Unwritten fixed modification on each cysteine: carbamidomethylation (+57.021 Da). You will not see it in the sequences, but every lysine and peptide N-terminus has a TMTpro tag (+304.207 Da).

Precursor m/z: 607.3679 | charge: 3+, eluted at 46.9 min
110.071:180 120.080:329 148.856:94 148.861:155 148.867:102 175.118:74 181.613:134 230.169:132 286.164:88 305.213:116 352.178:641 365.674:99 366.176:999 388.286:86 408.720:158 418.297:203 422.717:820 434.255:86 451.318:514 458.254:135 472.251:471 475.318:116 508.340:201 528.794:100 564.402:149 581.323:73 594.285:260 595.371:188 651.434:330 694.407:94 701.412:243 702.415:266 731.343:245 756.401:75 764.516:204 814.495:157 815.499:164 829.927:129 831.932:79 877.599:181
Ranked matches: {"ECHLVILSLK": "99%"}
Modified residues: only the fixed ones | Formula: C70[13C]14H144N16[15N]4O21S | Calculated mass: 1819.0887 Da | Intensity explained: 52% | Backbone bonds with an ion: 9 of 9 | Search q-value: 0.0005 | Organism: Homo sapiens | Order not shown by the fragments: none
Ions assigned: {"451.318": "y1", "564.402": "y2", "651.434": "y3", "764.516": "y4", "877.599": "y5", "434.255": "b1", "594.285": "b2", "731.343": "b3", "366.176": "b3++", "422.717": "b4++", "472.251": "b5++", "528.794": "b6++", "110.071": "immonium H", "305.213": "tag ion"}

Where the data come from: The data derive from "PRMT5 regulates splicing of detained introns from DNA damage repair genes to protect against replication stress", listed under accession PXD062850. The sample derives from Homo sapiens. Recorded for this sample: material: Merkel cell carcinoma cells. The protease here was trypsin. MS instrument: Orbitrap Eclipse | fragmentation: HCD.